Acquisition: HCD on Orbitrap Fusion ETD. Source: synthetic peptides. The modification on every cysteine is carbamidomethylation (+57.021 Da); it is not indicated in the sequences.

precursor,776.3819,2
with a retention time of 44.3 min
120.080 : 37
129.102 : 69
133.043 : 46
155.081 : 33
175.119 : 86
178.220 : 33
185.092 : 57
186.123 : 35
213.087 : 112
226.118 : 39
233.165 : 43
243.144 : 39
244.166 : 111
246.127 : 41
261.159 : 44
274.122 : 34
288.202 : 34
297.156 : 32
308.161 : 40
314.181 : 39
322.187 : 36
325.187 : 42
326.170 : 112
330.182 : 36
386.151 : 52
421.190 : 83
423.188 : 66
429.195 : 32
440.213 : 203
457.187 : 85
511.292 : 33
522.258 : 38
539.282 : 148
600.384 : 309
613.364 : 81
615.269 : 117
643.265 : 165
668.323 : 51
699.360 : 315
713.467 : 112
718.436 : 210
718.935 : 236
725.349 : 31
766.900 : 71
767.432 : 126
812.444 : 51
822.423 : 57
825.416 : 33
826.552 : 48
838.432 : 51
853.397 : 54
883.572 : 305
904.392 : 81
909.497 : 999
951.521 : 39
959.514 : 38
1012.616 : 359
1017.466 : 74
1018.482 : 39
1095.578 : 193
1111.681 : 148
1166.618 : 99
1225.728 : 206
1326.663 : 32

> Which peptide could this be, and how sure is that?
GPACAWPLPGPCLR
Certainty: very high, 99%
Lower-ranked matches: nothing close

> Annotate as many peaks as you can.
133.043	immonium C(cam)
155.081	b2
175.119	y1
226.118	b3
288.202	y2
386.151	b4
429.195	a5
457.187	b5
615.269	a6
643.265	b6
699.360	y6
812.444	y7
825.416	a8
853.397	b8
909.497	y8
1095.578	y9
1166.618	y10
Further peaks fit a co-eluting peptide: DPINVEGLLPSKIR (2+, m/z 775.95): b2 213.087, b3 326.170, b4 440.213, b5 539.282, y5 600.384, b6 668.323, y6 713.467, b7 725.349, y7 826.552, b8 838.432, y8 883.572, b9 951.521, y9 1012.616, y10 1111.681, y11 1225.728